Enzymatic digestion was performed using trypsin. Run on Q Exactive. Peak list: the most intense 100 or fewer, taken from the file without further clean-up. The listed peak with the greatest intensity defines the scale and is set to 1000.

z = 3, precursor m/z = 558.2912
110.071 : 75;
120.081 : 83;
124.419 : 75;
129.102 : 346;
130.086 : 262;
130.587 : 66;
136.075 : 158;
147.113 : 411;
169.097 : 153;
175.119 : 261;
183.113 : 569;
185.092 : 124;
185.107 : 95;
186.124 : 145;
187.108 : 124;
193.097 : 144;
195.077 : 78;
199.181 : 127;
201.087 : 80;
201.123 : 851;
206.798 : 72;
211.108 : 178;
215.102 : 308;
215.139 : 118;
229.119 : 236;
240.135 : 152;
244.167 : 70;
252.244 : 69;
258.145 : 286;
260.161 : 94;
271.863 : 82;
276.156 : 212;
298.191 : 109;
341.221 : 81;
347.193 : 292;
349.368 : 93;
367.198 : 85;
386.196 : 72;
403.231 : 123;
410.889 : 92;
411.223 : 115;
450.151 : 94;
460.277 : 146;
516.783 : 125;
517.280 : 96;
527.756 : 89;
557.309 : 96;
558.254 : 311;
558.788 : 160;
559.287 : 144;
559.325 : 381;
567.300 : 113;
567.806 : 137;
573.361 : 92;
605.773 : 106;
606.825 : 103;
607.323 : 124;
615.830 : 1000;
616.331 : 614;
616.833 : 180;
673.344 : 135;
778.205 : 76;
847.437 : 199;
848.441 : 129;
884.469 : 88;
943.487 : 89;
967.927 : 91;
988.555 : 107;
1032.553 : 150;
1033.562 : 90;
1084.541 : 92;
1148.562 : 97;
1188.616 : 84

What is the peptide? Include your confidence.
1. EVVDPTK(cam)C(cam)NLLAEK: 0.90

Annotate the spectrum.
129.10 (y1-18), 130.09 (y1-17), 147.11 (y1), 187.11 (internal VD-28), 201.09 (internal AE), 201.12 (a2), 211.11 (b2-18), 215.10 (internal VD), 229.12 (b2), 258.15 (y2-18), 276.16 (y2), 341.22 (internal NLL), 347.19 (y3), 411.22 (internal VVDP), 460.28 (y4), 516.78 (y8^2), 517.28 (y8^2+i), 567.30 (y9^2), 567.81 (y9^2+i), 573.36 (y5), 606.83 (y10-18^2), 607.32 (y10-18^2+i), 615.83 (y10^2), 616.33 (y10^2+i), 616.83 (y10^2+2i), 673.34 (y11^2), 847.44 (y7), 848.44 (y7+i), 1032.55 (y8), 1033.56 (y8+i)

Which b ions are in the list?
b2.

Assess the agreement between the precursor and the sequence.
The calculated m/z equals 558.2907; accordingly, the error equals +1.0 ppm.

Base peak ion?
The peak at m/z 615.830 is y10^2: the last 10 residues (PTKCNLLAEK), charge 2+.

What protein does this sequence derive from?
Alpha-2-HS-glycoprotein (AHSG, P12763, Bos taurus), residues 212 to 225.